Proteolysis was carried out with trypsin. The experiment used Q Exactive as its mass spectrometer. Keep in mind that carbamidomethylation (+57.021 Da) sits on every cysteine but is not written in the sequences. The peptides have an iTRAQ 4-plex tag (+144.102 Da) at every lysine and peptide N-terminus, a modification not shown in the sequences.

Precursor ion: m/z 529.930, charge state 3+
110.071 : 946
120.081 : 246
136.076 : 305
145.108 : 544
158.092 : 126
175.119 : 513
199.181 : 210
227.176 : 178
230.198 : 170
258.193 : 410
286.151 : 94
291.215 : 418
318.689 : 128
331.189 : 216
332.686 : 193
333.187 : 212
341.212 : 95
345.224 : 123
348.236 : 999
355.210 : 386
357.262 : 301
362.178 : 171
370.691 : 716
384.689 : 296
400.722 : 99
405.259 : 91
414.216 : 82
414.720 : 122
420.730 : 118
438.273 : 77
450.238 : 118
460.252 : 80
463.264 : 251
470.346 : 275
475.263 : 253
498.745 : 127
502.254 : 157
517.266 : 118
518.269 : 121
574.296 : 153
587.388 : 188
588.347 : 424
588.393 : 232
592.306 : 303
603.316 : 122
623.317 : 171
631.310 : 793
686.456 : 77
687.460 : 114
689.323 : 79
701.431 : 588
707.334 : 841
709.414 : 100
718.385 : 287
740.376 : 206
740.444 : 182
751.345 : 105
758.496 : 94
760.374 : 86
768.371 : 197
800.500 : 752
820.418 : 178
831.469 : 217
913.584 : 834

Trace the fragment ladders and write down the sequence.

The precursor sits at m/z 529.930 with charge 3+, so the neutral mass is 1586.768 Da.

Beginning at water plus a proton (19.018), read the y ions from the C-terminus:
y1 291.215: +272.197 = K(+144.10)
y2 348.236: +57.021 = G
y3 463.264: +115.028 = D
y4 592.306: +129.042 = E
y5 707.334: +115.028 = D
y6 820.418: +113.084 = L/I
Intact peptide (MH+) less the final y ion: 767.36 = a gap, left open

The b ladder begins at 1.007 (a proton) and is read from the N-terminus:
b1 331.189: +330.182 = W with the terminal +144.10
b2 517.266: +186.077 = W
b3 631.310: +114.044 = N
b4 768.371: +137.061 = H

Answer: the peptide is WWNHIDEDGK, with calculated mass 1586.772 Da. The mass differences alone cannot distinguish L from I.

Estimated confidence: 0.99
Assigned peaks: 348.236 is y2; 110.071 is H immonium; 707.334 is y5; 631.310 is b3; 145.108 is intact tag; 291.215 is y1; 592.306 is y4; 384.689 is b4 2+; 463.264 is y3; 331.189 is b1; 740.376 is a4; 768.371 is b4; 820.418 is y6; 574.296 is y4-H2O; 498.745 is b6 2+; 603.316 is a3; 517.266 is b2; 751.345 is b4-NH3; 689.323 is y5-H2O